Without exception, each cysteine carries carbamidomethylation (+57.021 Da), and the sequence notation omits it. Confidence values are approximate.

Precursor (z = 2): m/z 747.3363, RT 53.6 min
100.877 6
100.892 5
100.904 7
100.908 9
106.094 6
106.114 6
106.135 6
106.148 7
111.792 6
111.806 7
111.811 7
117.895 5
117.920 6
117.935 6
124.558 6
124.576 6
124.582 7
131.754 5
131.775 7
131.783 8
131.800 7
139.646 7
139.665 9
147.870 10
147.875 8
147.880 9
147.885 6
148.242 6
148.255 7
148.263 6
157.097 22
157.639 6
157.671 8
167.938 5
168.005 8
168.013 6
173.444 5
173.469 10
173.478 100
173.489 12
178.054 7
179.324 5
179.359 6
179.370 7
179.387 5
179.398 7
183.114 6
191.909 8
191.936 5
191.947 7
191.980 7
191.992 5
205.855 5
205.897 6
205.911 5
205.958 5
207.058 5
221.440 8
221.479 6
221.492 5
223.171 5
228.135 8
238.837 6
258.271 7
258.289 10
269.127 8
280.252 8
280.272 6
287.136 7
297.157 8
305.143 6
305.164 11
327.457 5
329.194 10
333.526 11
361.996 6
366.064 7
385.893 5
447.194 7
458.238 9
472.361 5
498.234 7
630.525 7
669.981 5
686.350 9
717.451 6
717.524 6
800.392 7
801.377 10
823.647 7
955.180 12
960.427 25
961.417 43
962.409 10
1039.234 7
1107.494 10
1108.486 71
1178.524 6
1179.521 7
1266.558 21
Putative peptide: VGASAFCDLN(deam)EGPR
Certainty: 95%
Modified residues: deamidation on N10 | Molecular formula: C62H96N18O23S | Theoretical neutral mass: 1492.6616 Da | Bonds covered: 9 of 13 | Protein: Heterodisulfide reductase, putative (DVU_0848, Q72DT1) | Position in protein: 159-172 | Species: Nitratidesulfovibrio vulgaris | Neutral mass: 1492.658 Da
Peaks accounted for:
329.19,y3
458.24,y4
686.35,y6
801.38,y7
961.42,y8
1108.49,y9
1179.52,y10
1266.56,y11
157.10,b2
228.14,b3
297.16,b4-H2O
287.14,internal-GASA

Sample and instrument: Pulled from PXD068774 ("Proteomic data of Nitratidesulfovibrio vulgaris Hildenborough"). Sampled organism(s): Nitratidesulfovibrio vulgaris str. Hildenborough. The sample: strain: Hildenborough DSM 644; material: whole cell pellet; treatment: no sulfamethoxazole; dose: 0 µM; medium: hydrogen, acetate, sulfate; time: day 31, late stationary phase; extract: tryptic digest of crude extract. Protease used: trypsin. Instrument: Orbitrap Fusion (fragmentation by HCD).